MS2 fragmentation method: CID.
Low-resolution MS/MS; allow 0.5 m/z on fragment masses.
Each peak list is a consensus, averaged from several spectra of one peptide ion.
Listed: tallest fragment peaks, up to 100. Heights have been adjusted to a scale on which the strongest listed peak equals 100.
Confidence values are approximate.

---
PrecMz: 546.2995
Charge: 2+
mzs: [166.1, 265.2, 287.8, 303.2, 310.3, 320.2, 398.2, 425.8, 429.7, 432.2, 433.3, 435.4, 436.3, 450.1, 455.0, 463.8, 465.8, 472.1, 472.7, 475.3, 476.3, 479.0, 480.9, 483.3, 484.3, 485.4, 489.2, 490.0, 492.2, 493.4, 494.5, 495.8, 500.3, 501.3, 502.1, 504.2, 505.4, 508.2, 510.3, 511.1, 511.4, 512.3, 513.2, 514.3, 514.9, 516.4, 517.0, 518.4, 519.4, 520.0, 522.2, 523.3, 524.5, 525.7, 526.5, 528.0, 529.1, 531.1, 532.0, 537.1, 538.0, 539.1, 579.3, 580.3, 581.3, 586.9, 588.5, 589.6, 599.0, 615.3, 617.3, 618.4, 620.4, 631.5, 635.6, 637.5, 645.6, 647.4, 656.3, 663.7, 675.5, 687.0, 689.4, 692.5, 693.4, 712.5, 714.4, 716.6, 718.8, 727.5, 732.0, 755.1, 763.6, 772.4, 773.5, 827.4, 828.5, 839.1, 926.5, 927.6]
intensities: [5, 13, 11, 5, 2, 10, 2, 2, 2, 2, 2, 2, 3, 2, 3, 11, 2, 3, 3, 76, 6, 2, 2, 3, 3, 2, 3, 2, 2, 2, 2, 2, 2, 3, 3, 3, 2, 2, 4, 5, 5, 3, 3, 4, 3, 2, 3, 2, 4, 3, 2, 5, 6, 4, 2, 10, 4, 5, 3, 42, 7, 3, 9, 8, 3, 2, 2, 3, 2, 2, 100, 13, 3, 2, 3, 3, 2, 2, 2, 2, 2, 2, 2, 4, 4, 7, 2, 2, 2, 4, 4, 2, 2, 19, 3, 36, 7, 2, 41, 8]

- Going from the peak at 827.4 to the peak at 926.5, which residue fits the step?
  Difference 99.1, in line with valine (V) (residue mass 99.1).

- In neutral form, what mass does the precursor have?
  1090.584 Da, where the mass equals 2 times (m/z − 1.00728).

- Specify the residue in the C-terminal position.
  Methionine (M).

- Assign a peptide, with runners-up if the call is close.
  1. YRPSIPIVM(+15.99) (confidence 0.99)

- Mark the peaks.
  166.1: y1, 265.2: y2, 303.2: b2-NH3, 320.2: b2, 463.8: b8++, 475.3: y4, 504.2: b4, 537.1: prec-H2O++, 617.3: b5, 618.4: b5 isotope, 772.4: y7, 773.5: y7 isotope, 827.4: b7, 828.5: b7 isotope, 926.5: b8, 927.6: b8 isotope

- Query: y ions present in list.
  y1, y2, y4 and y7.